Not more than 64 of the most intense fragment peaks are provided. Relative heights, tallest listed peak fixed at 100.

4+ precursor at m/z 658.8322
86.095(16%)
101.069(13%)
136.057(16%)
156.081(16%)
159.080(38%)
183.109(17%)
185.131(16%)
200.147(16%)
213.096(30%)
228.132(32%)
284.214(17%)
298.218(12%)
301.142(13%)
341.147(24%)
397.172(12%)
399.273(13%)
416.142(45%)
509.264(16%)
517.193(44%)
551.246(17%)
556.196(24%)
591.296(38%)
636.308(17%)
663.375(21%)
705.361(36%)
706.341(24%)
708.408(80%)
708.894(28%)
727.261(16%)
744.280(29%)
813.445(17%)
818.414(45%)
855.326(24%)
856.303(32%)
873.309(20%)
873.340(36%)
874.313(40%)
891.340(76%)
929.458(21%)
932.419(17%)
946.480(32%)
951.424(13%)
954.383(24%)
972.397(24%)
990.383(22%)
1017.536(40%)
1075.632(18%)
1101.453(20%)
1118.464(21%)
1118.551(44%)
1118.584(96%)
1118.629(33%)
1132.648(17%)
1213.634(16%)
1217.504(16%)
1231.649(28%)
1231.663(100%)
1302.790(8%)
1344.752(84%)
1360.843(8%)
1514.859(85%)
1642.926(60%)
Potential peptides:
  DANDTGSTEVQVALLTAQINHLQGH - 99%
Modified residues: none | Elemental formula: C110H178N34O41 | Calculated mass: 2631.2889 Da | Error: +4.1 ppm | Share of listed intensity explained: 54% | Backbone bonds with an ion: 13 of 24 | Species: Escherichia coli
Assignments:
ion	m/z
y10	1118.584
y14	1514.859
y12	1344.752
b9	891.340
y15	1642.926
b4	416.142
y7	818.414
b5	517.193
b9-NH3	874.313
y9	1017.536
y5	591.296
y8	946.480
y2	213.096
b8-H2O	744.280
y11	1231.649
b6-H2O	556.196
b10-H2O	972.397
b10	990.383
b11	1118.464
y8-NH3	929.458
b11-NH3	1101.453
b9-H2O	873.309
y15-NH3²⁺	813.445
immonium L/I	86.095
int AL	185.131
y9²⁺	509.264
y11-H2O	1213.634

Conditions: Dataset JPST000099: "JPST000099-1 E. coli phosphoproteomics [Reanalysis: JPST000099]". In terms of species, the sample is from Escherichia coli. Sample conditions: extract: phosphopeptide enrichment. Digestion of the proteins employed trypsin. These spectra were measured on TripleTOF 5600.